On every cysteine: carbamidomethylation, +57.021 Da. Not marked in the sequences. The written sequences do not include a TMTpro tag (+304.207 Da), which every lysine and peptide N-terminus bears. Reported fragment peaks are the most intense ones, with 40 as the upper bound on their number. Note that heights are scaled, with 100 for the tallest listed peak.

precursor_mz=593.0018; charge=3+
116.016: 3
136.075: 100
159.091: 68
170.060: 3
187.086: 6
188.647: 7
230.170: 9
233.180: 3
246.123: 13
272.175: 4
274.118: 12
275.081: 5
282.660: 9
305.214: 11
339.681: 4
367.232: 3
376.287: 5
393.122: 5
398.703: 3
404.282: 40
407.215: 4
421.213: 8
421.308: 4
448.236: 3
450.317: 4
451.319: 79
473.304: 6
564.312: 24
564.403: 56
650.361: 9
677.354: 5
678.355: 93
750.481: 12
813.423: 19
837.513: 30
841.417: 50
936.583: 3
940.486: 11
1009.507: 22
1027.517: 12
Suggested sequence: VCNYVSWIK
Probability correct: 0.99
Elemental formula: C70[13C]14H131N15[15N]4O20S
Explained intensity: 88%
Cleavages seen: 8 of 8
Protein: Serine protease 1 (PRSS1, P00760)
Organism: Bos taurus
Ion assignments: 136.075 = Imm-Y | 159.091 = Imm-W | 246.123 = internal-SW-CO | 274.118 = internal-SW | 275.081 = internal-CN | 305.214 = cleaved tag | 367.232 = y3-NH3 2+ | 376.287 = a1 | 404.282 = b1 | 451.319 = y1 | 564.312 = b2 | 564.403 = y2 | 650.361 = a3 | 678.355 = b3 | 750.481 = y3 | 813.423 = a4 | 837.513 = y4 | 841.417 = b4 | 936.583 = y5 | 940.486 = b5 | 1009.507 = b6-H2O | 1027.517 = b6

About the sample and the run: Species sampled: Homo sapiens. Proteolytic enzyme: trypsin. The instrument was Orbitrap Exploris 480, and the fragmentation method was HCD.